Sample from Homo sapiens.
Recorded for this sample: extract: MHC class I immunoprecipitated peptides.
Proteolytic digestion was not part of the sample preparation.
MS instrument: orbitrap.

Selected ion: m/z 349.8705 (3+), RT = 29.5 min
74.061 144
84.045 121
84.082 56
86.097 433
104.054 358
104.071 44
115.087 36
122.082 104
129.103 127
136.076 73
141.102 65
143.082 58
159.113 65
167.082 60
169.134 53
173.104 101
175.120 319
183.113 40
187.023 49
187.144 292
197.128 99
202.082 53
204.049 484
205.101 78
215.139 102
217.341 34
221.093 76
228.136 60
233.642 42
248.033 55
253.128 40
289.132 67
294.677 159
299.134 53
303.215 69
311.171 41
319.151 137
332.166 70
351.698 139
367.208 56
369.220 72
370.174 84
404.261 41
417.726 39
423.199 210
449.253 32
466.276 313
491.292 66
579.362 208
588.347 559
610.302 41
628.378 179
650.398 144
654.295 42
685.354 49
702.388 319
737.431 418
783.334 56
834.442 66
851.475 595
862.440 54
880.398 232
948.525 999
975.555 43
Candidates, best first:
#1 VPNSAIYKR (confidence 99%)
PTMs: none
Molecular formula: C47H78N14O13
Calculated monoisotopic mass: 1046.5873 Da
Error: +2.3 ppm
Intensity explained: 45%
Cleavages seen: 8 of 8
Protein: Protein polybromo-1 (PBRM1, Q86U86)
Neutral mass: 1046.590 Da
Explained peaks: 84.08 = imm. K-NH3; 86.10 = imm. L/I; 136.08 = imm. Y; 169.13 = a2; 175.12 = y1; 197.13 = b2; 202.08 = internal NS; 233.64 = y3++; 299.13 = internal PNS; 303.22 = y2; 311.17 = b3; 369.22 = y6++; 370.17 = internal PNSA; 417.73 = y7-NH3++; 449.25 = y3-NH3; 466.28 = y3; 579.36 = y4; 650.40 = y5; 737.43 = y6; 834.44 = y7-NH3; 851.48 = y7; 948.53 = y8